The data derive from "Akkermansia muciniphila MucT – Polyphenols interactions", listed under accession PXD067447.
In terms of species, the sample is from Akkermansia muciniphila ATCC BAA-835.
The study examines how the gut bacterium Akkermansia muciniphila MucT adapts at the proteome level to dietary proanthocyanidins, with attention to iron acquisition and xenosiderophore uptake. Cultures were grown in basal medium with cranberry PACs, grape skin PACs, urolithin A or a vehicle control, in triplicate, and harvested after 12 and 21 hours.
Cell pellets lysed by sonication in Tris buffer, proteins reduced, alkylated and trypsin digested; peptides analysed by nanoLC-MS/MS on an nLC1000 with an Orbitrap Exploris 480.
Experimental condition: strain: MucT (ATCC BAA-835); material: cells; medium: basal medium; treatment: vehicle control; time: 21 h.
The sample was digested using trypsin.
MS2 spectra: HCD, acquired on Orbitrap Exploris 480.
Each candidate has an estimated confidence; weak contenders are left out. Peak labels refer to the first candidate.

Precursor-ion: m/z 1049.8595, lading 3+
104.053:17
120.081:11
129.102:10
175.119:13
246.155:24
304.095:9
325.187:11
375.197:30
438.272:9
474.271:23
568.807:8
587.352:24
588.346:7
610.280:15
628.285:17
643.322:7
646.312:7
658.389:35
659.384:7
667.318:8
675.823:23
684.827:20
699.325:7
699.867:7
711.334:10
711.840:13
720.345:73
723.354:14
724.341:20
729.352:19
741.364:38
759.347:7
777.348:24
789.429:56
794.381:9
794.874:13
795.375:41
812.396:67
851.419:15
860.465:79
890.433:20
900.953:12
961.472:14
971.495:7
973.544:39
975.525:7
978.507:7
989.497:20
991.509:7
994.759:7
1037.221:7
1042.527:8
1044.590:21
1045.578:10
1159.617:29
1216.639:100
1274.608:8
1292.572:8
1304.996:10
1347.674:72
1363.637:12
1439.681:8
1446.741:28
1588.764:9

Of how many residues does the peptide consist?
31 residues.

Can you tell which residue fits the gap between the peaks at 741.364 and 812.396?
Gap of 71.032 observed, consistent with residue mass 71.037 for alanine (A).

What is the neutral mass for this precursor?
Mass (neutral) 3146.557 Da, computed as (m/z − 1.00728) × 3.

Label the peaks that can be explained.
1216.64 is y(12)+; 860.47 is y(8)+; 1347.67 is y(13)+; 812.40 is b(8)+; 789.43 is y(7)+; 795.38 is b(8)-NH3+; 973.54 is y(9)+; 741.36 is b(7)+; 658.39 is y(6)+; 375.20 is y(3)+; 1159.62 is y(11)+; 1446.74 is y(14)+; 587.35 is y(5)+; 246.16 is y(2)+; 474.27 is y(4)+; 1044.59 is y(10)+; 724.34 is b(7)-NH3+; 628.29 is b(6)+; 104.05 is imm(M); 723.35 is b(7)-H2O+; 175.12 is y(1)+; 325.19 is PLN internal; 438.27 is PLNL internal; 304.10 is b(3)+; 794.38 is b(8)-H2O+; 1439.68 is b(15)-H2O+

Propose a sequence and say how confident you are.
EACPLNLAPTSSTTAMLVMGDALAMALVEAR
Posterior probability: 0.99

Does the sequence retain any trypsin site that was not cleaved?
Zero missed sites.

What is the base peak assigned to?
The peak at m/z 1216.639 comes from y(12)+, that is, the last 12 residues (GDALAMALVEAR), charge 1+.

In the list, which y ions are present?
y1, y2, y3, y4, y5, y6, y7, y8, y9, y10, y11, y12, y13 and y14.